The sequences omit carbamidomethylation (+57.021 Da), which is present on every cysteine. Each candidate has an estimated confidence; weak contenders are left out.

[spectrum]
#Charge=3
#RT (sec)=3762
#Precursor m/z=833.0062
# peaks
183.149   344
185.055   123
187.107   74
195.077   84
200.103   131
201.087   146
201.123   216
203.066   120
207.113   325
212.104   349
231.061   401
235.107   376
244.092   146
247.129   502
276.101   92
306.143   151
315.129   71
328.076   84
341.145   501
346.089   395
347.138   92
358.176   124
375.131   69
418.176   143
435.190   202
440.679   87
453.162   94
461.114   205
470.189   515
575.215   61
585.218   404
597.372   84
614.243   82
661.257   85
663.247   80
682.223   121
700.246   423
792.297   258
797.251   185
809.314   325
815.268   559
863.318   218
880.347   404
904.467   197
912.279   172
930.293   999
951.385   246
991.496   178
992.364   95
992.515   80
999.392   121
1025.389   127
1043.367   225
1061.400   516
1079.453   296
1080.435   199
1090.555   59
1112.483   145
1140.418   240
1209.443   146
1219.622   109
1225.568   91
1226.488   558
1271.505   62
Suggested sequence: YAAEMNEAAQM(+15.99)PLPNEEDDDDL
Match probability: 90%
Mods: oxidation on M11
Molecular formula: C102H153N25O44S2
Calculated mass: 2495.9945 Da
Error: +0.9 ppm
Intensity explained: 54%
Stretches of unproven order: Y1-A2, M5-E7, P12-L13, P14-D20, D21-L22
Marked peaks: 207.113 a2, 235.107 b2, 247.129 y2, 306.143 b3, 315.129 int NEA, 341.145 int PNE, 346.089 int DDD, 347.138 int AQM(+15.99), 375.131 int EMN, 418.176 int AAQM(+15.99), 435.190 b4, 461.114 int DDDD, 470.189 int PNEE, 585.218 int PNEED, 663.247 b6-17, 700.246 int PNEEDD, 792.297 b7-17, 809.314 b7, 863.318 b8-17, 880.347 b8, 951.385 b9, 1043.367 y9-18, 1061.400 y9, 1079.453 b10, 1209.443 b11-17, 1226.488 b11, 1271.505 y11

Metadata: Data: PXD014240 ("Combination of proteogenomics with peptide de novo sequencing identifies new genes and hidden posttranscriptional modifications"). Species: Sordaria macrospora. Protease: trypsin.